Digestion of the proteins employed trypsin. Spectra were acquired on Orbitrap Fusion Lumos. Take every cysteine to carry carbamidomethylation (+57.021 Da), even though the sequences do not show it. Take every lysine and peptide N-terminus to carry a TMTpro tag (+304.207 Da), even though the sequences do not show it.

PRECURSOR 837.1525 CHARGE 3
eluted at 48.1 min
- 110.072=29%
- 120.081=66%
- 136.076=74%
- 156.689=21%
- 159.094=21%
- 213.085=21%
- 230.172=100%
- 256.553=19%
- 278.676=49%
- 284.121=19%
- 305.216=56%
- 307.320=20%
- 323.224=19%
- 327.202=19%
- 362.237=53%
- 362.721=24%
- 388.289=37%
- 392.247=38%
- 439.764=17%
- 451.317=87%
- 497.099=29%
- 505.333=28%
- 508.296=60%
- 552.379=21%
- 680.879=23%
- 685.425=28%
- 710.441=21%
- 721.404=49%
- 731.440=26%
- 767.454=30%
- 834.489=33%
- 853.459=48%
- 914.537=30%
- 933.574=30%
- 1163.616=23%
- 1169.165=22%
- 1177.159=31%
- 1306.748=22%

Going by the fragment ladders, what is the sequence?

Since the precursor at m/z 837.1525 has charge 3+, its neutral mass is 2508.436 Da.

y series (read from the C-terminus; start 19.018, water plus a proton):
y1 451.317: +432.299 = K(+304.21)
y 710.441: +259.124 = an open gap
y 767.454: +57.013 = G
y 914.537: +147.083 = F
Last y ion to MH+: 1594.91 = an open gap

b series from the N-terminal end, starting value H+ (1.007):
b1 392.247: +391.240 = S with the terminal +304.21
b2 505.333: +113.086 = L/I
b4 721.404: +216.071 = a gap that fits D + T, or E + S (order open)
b5 834.489: +113.085 = L/I
b6 933.574: +99.085 = V
b8 1163.616: +230.042 = maybe D + D

From b 1163.616, y 914.537 and the neutral mass: 432.30 = K(+304.21)

Result: SL{216.071}LV{230.042}KFG{259.124}K, incomplete where a mass is shown. L = Leu or Ile.

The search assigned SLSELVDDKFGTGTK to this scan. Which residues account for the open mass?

Gap 216.071 -> SE (216.075)
Gap 230.042 -> DD (230.054)
Gap 259.124 -> TGT (259.117)
The peptide's calculated mass is 2508.426 Da.

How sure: 99%
Peak labels: 120.081 F immonium, 305.216 intact tag, 392.247 b1, 451.317 y1, 505.333 b2, 710.441 y4, 721.404 b4, 731.440 y8²⁺, 767.454 y5, 834.489 b5, 914.537 y6, 933.574 b6, 1163.616 b8